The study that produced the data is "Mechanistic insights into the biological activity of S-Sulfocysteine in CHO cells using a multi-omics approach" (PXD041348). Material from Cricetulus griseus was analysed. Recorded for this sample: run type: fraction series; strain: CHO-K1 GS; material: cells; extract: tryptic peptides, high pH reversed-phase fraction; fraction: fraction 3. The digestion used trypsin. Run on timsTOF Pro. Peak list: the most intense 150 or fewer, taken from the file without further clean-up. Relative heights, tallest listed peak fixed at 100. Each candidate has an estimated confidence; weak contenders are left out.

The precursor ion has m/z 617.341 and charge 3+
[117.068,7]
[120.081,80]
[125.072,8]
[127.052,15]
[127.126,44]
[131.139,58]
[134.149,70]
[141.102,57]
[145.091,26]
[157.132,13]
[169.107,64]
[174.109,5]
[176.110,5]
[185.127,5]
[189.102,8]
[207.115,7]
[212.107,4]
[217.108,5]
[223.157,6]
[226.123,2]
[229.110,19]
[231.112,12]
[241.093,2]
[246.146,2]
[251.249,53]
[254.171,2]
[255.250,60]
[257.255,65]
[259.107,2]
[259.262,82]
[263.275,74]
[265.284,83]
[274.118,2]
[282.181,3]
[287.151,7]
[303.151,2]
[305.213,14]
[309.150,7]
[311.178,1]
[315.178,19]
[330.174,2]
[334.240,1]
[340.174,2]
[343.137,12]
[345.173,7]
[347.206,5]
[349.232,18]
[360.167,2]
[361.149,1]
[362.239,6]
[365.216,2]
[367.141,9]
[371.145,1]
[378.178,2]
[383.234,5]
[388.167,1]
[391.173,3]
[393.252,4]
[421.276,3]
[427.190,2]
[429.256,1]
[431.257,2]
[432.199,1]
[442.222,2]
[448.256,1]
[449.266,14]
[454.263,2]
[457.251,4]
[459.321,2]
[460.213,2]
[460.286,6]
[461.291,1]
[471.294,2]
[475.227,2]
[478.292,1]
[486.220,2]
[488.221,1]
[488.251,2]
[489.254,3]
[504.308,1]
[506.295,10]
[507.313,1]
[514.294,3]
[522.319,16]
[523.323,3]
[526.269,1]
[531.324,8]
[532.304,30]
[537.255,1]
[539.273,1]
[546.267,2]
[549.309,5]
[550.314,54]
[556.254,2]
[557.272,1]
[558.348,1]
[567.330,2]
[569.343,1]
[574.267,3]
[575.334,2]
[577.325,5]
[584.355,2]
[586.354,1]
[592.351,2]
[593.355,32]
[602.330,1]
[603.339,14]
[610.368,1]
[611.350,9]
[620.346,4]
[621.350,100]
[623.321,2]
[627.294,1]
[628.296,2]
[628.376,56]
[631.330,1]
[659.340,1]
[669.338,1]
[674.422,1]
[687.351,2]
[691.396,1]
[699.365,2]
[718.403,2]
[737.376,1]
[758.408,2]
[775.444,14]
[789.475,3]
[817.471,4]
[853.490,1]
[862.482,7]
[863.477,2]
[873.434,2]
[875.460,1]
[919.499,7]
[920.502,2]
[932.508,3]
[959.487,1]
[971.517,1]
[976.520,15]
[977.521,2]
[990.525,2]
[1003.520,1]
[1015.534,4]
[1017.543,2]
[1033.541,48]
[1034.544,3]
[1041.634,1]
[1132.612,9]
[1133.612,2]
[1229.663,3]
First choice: (tmtpro)-GSTAPVGGGSFPAITAR (confidence 99%)
PTMs: a TMTpro tag on the N-terminus; Calculated mass: 1849.0019 Da; Intensity explained: 46%; Cleavages seen: 14 of 16; Neutral mass: 1849.001 Da
Peaks accounted for: y3 (347.206) | y4 (460.286) | y5 (531.324) | y6 (628.376) | y7 (775.444) | y8 (862.482) | y9 (919.499) | y10 (976.520) | y11 (1033.541) | y12 (1132.612) | y13 (1229.663) | b1 (362.239) | b2 (449.266) | b3 (550.314) | b4 (621.350) | b5 (718.403) | b6 (817.471) | y3-NH3 (330.174) | y5-NH3 (514.294) | y6-H2O (610.368) | y6-NH3 (611.350) | y10-NH3 (959.487) | y11-H2O (1015.534) | b2-H2O (431.257) | b3-H2O (532.304) | b4-H2O (603.339) | a1 (334.240) | a2 (421.276) | a3 (522.319) | a4 (593.355) | a6 (789.475) | int. PAI (282.181) | int. PAITA (454.263) | immonium F (120.081) | cleaved tag (305.213) | reporter (127.126) | reporter (131.139) | reporter (134.149) | y4 isotope (461.291) | a3 isotope (523.323) | y9 isotope (920.502) | y10 isotope (977.521) | y11 isotope (1034.544) | y12 isotope (1133.612)